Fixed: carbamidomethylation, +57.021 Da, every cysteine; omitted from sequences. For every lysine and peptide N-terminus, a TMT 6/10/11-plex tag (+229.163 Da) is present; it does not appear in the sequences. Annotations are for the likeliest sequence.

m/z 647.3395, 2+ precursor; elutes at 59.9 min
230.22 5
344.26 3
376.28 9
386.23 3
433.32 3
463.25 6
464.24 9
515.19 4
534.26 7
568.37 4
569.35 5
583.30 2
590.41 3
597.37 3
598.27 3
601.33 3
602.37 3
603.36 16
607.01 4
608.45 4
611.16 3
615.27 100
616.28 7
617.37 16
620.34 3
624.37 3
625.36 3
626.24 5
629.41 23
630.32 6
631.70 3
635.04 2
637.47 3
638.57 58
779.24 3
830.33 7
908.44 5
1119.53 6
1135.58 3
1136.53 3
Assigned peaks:
376.28  y3-NH3
386.23  b1
464.24  y4
515.19  b2
626.24  b3-H2O
638.57  prec-H2O²⁺
779.24  y7
830.33  b5
908.44  y8
1119.53  b8
Peptide candidates: {"REEGEAFAR": "probable"}
Modified residues: only the fixed ones
Molecular formula: C52[13C]4H89N16[15N]O18
Calculated monoisotopic mass: 1292.6676 Da
Error: -2.4 ppm
Matched intensity: 30%
Bonds covered: 4 of 8
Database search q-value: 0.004
Neutral mass: 1292.664 Da

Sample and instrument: This sample is of Rattus norvegicus origin. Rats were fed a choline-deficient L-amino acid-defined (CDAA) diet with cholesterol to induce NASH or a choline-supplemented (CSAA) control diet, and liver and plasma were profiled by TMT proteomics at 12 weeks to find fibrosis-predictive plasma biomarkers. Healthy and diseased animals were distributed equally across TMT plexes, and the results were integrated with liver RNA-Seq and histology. Experimental condition: strain: Han Wistar (RjHan:WI); time: 12 weeks on diet; diet: CDAA and CSAA animals mixed in one TMT plex. Enzymatic digestion was performed using trypsin. Peptides were fragmented with CID and the spectra were recorded on Orbitrap Fusion Lumos. The fragment scans are low resolution (about ±0.5 m/z).